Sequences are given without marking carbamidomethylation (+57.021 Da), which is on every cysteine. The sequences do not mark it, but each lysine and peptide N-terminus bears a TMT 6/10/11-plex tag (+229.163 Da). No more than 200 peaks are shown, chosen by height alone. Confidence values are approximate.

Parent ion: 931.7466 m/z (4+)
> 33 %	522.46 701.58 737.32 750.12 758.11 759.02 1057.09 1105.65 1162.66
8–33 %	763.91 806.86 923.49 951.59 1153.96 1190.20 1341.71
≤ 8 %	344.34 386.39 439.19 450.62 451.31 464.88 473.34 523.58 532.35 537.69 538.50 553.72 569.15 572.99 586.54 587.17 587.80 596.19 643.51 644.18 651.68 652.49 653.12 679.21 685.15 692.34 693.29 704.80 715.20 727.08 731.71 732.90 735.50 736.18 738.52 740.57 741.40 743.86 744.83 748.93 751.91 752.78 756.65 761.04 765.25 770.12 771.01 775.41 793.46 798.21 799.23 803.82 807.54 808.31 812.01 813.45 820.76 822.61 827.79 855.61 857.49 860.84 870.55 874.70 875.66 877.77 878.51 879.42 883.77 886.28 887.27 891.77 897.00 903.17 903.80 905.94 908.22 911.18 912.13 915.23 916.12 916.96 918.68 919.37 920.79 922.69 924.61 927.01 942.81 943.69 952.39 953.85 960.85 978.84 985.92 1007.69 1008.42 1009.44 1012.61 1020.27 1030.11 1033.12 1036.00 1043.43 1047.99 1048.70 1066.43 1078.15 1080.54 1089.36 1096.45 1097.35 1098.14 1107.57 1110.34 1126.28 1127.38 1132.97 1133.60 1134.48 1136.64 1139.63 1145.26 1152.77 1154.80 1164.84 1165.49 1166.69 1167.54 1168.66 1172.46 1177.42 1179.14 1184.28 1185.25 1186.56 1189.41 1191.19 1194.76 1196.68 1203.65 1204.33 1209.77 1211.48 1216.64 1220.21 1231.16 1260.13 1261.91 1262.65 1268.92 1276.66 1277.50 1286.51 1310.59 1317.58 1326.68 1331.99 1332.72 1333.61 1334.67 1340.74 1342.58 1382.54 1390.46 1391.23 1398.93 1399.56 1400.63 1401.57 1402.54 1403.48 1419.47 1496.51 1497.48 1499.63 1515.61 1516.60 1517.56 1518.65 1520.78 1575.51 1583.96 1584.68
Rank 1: VKLEDENDNPPIFNQPVIELSVSENNRR, 0.99
Monoisotopic mass: 3722.9633 Da | Share of listed intensity explained: 22% | Cleavages seen: 6 of 27 | Species: Mus musculus | Residues whose order the peaks leave open: V1-D5, N7-D8, P11-I12, F13-R28
Marked peaks: b5²⁺ = 522.46; b8²⁺ = 701.58; y19³⁺ = 737.32; b10²⁺ = 806.86; y16²⁺ = 951.59; y20-NH3²⁺ = 1153.96; y22²⁺ = 1276.66

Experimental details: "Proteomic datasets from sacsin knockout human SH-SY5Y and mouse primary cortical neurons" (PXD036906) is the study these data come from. Species sampled: Mus musculus. Peptides were produced with trypsin as the protease. MS/MS fragmentation: CID. Fragment m/z values are accurate only to about 0.5.